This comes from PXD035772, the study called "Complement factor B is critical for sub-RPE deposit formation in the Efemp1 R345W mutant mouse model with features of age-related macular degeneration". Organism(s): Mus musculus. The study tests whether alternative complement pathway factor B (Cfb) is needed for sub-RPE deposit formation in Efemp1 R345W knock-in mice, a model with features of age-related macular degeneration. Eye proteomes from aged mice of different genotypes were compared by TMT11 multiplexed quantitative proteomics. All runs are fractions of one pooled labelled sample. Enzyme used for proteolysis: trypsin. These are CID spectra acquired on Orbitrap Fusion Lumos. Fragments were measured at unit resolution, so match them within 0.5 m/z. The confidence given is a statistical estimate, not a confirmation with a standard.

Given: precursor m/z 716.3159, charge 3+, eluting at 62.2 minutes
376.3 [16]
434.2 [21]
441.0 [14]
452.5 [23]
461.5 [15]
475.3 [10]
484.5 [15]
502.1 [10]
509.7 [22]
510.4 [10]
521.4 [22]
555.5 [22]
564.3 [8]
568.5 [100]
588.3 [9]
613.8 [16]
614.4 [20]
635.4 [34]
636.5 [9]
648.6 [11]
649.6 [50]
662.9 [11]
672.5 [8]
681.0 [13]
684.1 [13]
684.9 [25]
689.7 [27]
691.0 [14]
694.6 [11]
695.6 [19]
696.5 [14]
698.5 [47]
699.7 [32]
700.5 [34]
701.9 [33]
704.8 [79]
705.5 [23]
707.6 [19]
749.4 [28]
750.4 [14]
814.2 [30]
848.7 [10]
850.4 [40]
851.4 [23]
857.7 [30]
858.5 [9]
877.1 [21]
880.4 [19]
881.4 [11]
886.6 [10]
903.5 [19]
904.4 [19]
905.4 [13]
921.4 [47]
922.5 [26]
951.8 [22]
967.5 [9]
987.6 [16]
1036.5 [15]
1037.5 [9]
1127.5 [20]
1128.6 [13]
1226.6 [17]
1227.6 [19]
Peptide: (+229.16)-GDEGEYSC(+57.02)VATNNSGMAR, 0.99
Modified residues: a TMT 6/10/11-plex tag on the N-terminus and carbamidomethylation on C8 | Formula: C82[13C]4H136N25[15N]O34S2 | Calculated mass: 2145.9258 Da | Mass error: +0.0 ppm | Backbone bonds with an ion: 10 of 17 | Precursor neutral mass: 2145.926 Da | Residues the ladder does not order: G1-G4, E5-Y6, G15-R18
Fragment assignments: {"y4": 434.2, "y9++": 461.5, "y5": 521.4, "b4": 588.3, "b9++": 613.8, "y6": 635.4, "y6 isotope": 636.5, "b10++": 649.6, "b11-H2O++": 691.0, "y7": 749.4, "y7 isotope": 750.4, "b13++": 814.2, "y8": 850.4, "y8 isotope": 851.4, "b14++": 857.7, "b15-H2O++": 877.1, "b6": 880.4, "b6 isotope": 881.4, "y9-NH3": 904.4, "y9-NH3 isotope": 905.4, "y9": 921.4, "y9 isotope": 922.5, "b7": 967.5, "b8": 1127.5, "b8 isotope": 1128.6, "b9": 1226.6}